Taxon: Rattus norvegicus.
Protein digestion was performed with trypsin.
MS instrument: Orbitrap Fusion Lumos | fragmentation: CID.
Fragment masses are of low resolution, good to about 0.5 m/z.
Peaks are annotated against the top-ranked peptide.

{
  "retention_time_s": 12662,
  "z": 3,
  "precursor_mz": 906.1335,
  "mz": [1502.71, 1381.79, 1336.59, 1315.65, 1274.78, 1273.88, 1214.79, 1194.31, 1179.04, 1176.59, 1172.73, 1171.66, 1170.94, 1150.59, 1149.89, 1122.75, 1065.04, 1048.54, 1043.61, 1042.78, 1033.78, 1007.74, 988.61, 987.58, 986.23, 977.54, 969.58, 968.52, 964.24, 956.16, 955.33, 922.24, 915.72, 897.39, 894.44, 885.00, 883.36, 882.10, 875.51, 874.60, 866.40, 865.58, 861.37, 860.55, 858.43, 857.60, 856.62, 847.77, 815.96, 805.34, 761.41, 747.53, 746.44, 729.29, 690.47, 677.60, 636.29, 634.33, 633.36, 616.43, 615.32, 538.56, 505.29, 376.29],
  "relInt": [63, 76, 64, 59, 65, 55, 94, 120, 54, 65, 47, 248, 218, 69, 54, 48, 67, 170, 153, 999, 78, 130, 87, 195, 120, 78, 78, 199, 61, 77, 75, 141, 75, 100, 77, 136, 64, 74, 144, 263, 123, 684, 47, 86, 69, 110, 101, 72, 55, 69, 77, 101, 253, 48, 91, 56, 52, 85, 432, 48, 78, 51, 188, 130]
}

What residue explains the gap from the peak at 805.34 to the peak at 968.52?
The separation is 163.18, consistent with tyrosine (Y) at residue mass 163.06.

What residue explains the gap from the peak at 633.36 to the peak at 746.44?
The peaks are 113.08 apart, matching leucine or isoleucine (L/I) with residue mass 113.08.

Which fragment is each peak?
y1 +K(tmt): 376.29
y2 +E: 505.29
y3 +Q: 633.36
y4 +I: 746.44
y5 +Q: 874.60
y6 +L: 987.58
y8 +NL: 1214.79
b4: 690.47
b5 +D: 805.34
b6 +Y: 968.52
b12: 1502.71
b14²⁺ +NL: 865.58
b15²⁺ +L: 922.24
b16²⁺ +Q: 986.23
b17²⁺ +I: 1042.78
b19²⁺ +QE: 1170.94
y3-H2O: 615.32
y5-NH3: 857.60
b14-H2O²⁺ or y5-H2O: 856.62
y3 13C: 634.33
y4 13C: 747.53
y5-NH3 13C: 858.43
y5 13C: 875.51
y6 13C: 988.61

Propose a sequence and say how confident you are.
  (tmt)-YSPIDYSDGSGMNLLQIQEK(tmt): 0.99

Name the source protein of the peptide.
Xylulose kinase (Xylb, Q3MIF4), residues 208 to 227.